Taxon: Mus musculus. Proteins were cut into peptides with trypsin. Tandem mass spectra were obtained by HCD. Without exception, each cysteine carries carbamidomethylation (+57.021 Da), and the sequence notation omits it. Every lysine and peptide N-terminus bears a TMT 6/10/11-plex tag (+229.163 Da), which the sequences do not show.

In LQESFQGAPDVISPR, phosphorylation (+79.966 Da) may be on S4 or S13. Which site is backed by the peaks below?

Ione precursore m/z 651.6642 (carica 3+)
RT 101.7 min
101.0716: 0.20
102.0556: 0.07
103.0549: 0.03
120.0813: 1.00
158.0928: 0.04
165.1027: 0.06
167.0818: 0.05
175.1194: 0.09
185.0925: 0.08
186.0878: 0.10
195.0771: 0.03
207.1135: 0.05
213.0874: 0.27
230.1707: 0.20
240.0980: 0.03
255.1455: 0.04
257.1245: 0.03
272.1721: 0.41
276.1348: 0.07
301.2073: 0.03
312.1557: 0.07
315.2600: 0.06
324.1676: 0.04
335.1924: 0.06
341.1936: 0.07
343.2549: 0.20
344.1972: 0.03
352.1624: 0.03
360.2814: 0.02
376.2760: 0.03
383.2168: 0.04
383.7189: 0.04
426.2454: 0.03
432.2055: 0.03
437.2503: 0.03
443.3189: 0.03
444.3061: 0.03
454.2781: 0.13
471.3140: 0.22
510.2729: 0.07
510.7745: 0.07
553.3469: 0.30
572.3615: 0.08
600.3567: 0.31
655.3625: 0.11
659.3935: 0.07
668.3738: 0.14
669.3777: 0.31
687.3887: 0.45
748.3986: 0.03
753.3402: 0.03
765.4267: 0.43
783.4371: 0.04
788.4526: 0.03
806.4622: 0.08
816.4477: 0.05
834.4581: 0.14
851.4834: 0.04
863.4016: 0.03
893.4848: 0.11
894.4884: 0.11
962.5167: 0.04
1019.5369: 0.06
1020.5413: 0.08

The modification is on S13: LQESFQGAPDVIS[+79.9663]PR. Agreement with b4+ at 687.3887, b5+ at 834.4581 and b7+ at 1019.5369 is found for S13 but not for S4.

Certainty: 99%
Peak annotations:
101.0716,imm. Q
102.0556,imm. E
120.0813,imm. F
158.0928,y1-NH3+
175.1194,y1+
185.0925,internal-PD-CO
186.0878,internal-QG
213.0874,internal-PD
230.1707,tag ion
255.1455,y2-NH3+
257.1245,internal-QGA
272.1721,y2+
276.1348,internal-FQ
312.1557,internal-PDV
315.2600,a1+
341.1936,y3-H3PO4+
343.2549,b1+
383.2168,y7-H3PO4++
432.2055,y7++
443.3189,a2+
471.3140,b2+
553.3469,y5-H3PO4+
572.3615,a3+
600.3567,b3+
659.3935,a4+
668.3738,y6-H3PO4+
669.3777,b4-H2O+
687.3887,b4+
765.4267,y7-H3PO4+
806.4622,a5+
816.4477,b5-H2O+
834.4581,b5+
863.4016,y7+
893.4848,y9-H3PO4+
894.4884,y9-H3PO4+ isotope
962.5167,b6+
1019.5369,b7+
1020.5413,b7+ isotope